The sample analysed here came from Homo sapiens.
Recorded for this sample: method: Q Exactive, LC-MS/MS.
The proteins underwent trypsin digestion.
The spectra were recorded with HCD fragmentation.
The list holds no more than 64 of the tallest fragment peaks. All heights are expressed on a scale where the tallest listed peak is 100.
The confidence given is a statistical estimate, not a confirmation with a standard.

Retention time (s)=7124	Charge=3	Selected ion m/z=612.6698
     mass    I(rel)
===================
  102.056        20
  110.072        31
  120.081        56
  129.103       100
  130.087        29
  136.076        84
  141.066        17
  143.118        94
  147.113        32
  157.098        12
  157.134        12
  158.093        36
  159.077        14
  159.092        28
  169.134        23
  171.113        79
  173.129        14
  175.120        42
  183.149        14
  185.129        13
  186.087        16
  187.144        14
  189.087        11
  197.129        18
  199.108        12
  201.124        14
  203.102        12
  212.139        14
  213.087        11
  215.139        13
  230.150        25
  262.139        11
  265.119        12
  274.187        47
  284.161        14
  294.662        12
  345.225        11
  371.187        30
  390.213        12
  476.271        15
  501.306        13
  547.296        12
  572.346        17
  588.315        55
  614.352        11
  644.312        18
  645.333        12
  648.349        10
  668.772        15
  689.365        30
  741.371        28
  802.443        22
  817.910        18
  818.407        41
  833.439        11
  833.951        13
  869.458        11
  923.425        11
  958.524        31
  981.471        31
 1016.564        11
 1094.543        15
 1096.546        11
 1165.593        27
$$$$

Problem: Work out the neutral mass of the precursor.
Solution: 1834.988 Da [(m/z − 1.00728) × 3].

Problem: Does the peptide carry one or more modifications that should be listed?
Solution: No.

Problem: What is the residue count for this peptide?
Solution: It contains 17 residues.

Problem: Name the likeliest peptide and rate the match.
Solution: VASATKIALYETPTGWK
Estimated probability: 0.99

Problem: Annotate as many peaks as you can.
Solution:
147.113,y1
390.213,y3
588.315,y5
294.662,y5^2+
689.365,y6
818.407,y7
981.471,y8
1094.543,y9
1165.593,y10
833.439,y15^2+
171.113,b2
129.103,y1-H2O
130.087,y1-NH3
143.118,a2
230.150,a3
102.056,E immonium
136.076,Y immonium
159.092,W immonium

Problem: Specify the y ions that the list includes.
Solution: y1, y3, y5, y6, y7, y8, y9, y10 and y15.

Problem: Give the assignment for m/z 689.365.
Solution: The identity of the m/z 689.365 peak is y6: the last 6 residues (TPTGWK), charge 1+.

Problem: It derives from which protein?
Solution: Phosphoglucomutase-1 (PGM1, P36871), residues 344 to 360.

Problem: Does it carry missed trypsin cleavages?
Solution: 1 in total, after K6.